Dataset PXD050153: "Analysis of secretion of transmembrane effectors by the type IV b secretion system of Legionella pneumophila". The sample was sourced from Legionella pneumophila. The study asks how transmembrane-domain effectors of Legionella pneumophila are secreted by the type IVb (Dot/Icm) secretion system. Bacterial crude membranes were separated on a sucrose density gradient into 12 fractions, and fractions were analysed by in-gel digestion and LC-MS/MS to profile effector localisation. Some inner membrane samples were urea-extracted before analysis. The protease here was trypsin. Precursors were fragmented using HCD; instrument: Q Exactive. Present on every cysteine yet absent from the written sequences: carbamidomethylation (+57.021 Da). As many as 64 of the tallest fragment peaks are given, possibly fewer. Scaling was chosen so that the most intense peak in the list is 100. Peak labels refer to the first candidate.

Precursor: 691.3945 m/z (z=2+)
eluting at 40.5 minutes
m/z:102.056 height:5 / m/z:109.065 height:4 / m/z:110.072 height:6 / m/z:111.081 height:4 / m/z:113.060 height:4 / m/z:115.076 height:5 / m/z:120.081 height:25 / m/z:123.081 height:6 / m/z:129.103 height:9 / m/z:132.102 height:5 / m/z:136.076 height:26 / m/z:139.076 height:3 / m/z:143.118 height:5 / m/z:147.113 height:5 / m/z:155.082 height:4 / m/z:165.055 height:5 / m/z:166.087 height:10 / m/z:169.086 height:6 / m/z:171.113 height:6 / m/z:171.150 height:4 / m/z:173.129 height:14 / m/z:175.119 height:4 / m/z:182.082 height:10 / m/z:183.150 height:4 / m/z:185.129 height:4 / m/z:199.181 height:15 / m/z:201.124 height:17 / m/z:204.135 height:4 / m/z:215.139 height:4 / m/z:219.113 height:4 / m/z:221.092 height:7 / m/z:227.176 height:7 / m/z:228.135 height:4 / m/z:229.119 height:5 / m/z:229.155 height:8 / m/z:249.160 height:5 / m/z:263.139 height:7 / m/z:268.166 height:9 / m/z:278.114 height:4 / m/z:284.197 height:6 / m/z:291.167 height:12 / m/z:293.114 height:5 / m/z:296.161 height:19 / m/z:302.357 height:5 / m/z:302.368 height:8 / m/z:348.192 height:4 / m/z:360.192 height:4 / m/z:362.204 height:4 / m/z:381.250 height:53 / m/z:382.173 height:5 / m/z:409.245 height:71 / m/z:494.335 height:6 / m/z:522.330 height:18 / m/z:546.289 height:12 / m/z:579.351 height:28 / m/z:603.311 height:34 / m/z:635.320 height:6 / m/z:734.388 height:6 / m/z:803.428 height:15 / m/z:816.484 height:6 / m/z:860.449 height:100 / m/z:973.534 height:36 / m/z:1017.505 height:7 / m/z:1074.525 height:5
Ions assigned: 147.113 -> y1 +K; 204.135 -> y2 +G; 291.167 -> y3 +S; 362.204 -> y4 +A; 546.289 -> y6 +PS; 603.311 -> y7 +G; 803.428 -> y9 +IS; 860.449 -> y10 +G; 973.534 -> y11 +I; 296.161 -> b3 +(-17.03)-QAI; 409.245 -> b4 +I; 522.330 -> b5 +I; 579.351 -> b6 +G; 129.103 -> y1-H2O; 155.082 -> a2; 268.166 -> a3; 381.250 -> a4; 494.335 -> a5; 143.118 -> internal IG-CO; 171.113 -> internal IG; 173.129 -> internal IS-CO; 185.129 -> internal AI; 199.181 -> internal II-CO; 201.124 -> internal IS; 227.176 -> internal II; 284.197 -> internal IIG
Possible peptides:
- (-17.03)-QAIIIGISGPSASGK | 90%
Modified residues: cyclisation to pyroglutamate on the N-terminus; Molecular formula: C61H104N16O20; Monoisotopic mass: 1380.7613 Da; Error: +9.5 ppm; Matched intensity: 68%; Bonds covered: 10 of 14; Measured neutral mass: 1380.774 Da